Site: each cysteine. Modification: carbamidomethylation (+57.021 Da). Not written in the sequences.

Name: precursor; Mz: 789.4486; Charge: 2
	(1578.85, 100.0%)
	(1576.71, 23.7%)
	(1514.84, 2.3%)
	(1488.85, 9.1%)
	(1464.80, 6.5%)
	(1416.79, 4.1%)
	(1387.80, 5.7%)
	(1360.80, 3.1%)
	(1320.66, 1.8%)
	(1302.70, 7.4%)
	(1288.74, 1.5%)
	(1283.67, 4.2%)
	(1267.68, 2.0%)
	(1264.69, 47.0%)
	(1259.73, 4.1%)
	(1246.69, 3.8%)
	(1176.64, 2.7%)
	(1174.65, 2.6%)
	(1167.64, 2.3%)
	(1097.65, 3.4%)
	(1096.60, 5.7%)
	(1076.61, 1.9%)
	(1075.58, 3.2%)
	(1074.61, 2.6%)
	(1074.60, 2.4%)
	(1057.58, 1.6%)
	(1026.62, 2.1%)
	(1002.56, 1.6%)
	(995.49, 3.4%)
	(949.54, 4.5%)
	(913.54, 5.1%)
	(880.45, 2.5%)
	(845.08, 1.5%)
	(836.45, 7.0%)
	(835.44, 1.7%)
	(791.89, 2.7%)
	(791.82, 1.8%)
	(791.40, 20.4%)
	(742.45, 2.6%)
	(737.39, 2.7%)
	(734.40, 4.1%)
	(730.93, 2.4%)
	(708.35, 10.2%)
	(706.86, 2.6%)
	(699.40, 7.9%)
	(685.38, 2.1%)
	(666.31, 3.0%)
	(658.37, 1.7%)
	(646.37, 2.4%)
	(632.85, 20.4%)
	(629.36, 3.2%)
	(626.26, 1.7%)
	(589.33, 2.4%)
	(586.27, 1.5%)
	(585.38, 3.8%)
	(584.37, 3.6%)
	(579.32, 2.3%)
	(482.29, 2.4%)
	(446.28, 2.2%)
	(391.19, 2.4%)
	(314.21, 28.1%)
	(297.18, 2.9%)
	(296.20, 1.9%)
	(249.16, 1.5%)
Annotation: {"708.35": "y7", "836.45": "y8 +K", "949.54": "y9 +I", "1096.60": "y10 +F", "1167.64": "y11 +A", "1264.69": "y12 +P", "632.85": "y12 2+", "1464.80": "y13 +K(+72.02)", "314.21": "b2 +LK(+72.02)", "482.29": "b4 +PA", "629.36": "b5 +F", "742.45": "b6 +I", "1288.74": "b11", "1387.80": "b12 +V", "1488.85": "b13 +T", "1246.69": "y12-H2O", "296.20": "b2-H2O", "297.18": "b2-NH3", "685.38": "b12-H2O 2+"}
What it could be:
* LK(+72.02)PAFIKPYGTVTA | 90%
Calculated monoisotopic mass: 1576.8865 Da | From protein: Trifunctional enzyme subunit beta, mitochondrial (Hadhb, Q99JY0) | Organism: Mus musculus | Termini: one end was not made by the enzyme | Residues the ladder does not order: P8-T11

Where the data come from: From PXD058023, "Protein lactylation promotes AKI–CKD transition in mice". Source organism: Mus musculus. Sample conditions: material: kidney. Peptides were produced with trypsin as the protease. MS instrument: timsTOF Pro. Charge deconvolution was applied to those fragments whose charge was readable.